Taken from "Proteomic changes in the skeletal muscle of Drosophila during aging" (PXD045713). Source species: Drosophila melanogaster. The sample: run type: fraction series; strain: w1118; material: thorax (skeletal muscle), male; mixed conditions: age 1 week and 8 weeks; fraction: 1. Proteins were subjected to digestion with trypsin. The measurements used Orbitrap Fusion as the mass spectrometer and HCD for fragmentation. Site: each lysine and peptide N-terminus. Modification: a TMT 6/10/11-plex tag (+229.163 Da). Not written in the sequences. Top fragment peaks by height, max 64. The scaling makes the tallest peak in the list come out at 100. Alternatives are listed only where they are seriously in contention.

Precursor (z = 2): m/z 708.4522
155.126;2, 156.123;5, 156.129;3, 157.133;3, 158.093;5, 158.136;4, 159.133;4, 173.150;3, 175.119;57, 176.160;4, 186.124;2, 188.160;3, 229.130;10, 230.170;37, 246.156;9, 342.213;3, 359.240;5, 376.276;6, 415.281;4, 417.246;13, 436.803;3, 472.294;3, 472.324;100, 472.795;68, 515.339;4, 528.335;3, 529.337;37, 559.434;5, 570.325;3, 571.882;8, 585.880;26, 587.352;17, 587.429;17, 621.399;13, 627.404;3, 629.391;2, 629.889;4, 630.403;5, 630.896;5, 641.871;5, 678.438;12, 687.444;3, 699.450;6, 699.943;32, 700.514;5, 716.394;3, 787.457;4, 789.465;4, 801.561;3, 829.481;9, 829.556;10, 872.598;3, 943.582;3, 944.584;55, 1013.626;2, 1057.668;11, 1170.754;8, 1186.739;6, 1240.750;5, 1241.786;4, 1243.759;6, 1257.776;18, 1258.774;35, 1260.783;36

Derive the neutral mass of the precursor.
Neutral mass: 1414.890 Da; formula: (m/z − 1.00728) × 2.

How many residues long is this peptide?
It has 8 residues.

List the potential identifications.
KLEDLIAR (high, 99%)

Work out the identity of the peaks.
158.09 -> y1-NH3; 175.12 -> y1; 229.13 -> y2-NH3; 230.17 -> intact tag; 246.16 -> y2; 342.21 -> y3-NH3; 359.24 -> y3; 472.32 -> y4; 472.80 -> b4^2; 529.34 -> b5^2; 559.43 -> a1; 570.33 -> y5-NH3; 585.88 -> b6^2; 587.35 -> y5; 587.43 -> b1; 621.40 -> b7^2; 699.45 -> prec-H2O^2; 699.94 -> prec-NH3^2; 700.51 -> b2; 716.39 -> y6; 801.56 -> a3; 829.48 -> y7; 829.56 -> b3; 944.58 -> b4; 1057.67 -> b5; 1170.75 -> b6; 1241.79 -> b7

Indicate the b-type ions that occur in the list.
b1, b2, b3, b4, b5, b6 and b7.